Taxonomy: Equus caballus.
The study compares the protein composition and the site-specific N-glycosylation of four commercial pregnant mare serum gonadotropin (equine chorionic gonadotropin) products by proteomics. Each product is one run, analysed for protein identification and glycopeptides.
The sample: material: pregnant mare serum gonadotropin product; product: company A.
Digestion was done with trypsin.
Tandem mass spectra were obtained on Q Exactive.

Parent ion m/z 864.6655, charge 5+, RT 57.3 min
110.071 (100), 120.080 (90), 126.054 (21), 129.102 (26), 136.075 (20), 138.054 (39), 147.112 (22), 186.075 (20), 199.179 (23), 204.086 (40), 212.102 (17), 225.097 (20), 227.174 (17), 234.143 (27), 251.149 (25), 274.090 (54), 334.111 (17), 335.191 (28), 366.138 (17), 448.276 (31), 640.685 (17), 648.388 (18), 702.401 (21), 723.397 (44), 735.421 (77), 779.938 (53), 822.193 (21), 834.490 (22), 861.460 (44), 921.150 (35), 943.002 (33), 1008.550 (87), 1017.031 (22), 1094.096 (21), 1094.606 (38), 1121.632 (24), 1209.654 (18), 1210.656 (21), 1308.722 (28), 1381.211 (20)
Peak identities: 147.112 (y1); 234.143 (y2); 335.191 (y3); 448.276 (y4); 648.388 (y6); 735.421 (y7); 834.490 (y8); 1008.550 (y10); 1121.632 (y11); 640.685 (y18+++); 1094.096 (y21++); 1381.211 (y26++); 921.150 (y26+++); 227.174 (b2); 1209.654 (b11); 1308.722 (b12); 723.397 (b13++); 779.938 (b14++); 943.002 (b17++); 129.102 (y1-H2O); 199.179 (a2); 212.102 (int. PN); 225.097 (int. SH); 251.149 (int. HL); 110.071 (imm H); 120.080 (imm F); 1094.606 (y21++ iso1); 1210.656 (b11 iso1)
Match: LLSHC[Carbamidomethyl]LLSTLAVHLPNDFTPAVHASLDKFLSSVSTVLTSK, probable, 90%
Mods: carbamidomethylation on C5 | Chemical formula: C195H316N50O58S | Theoretical neutral mass: 4318.3035 Da | Error: -2.9 ppm | Backbone bonds with an ion: 17 of 39 | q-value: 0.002 | Observed mass: 4318.291 Da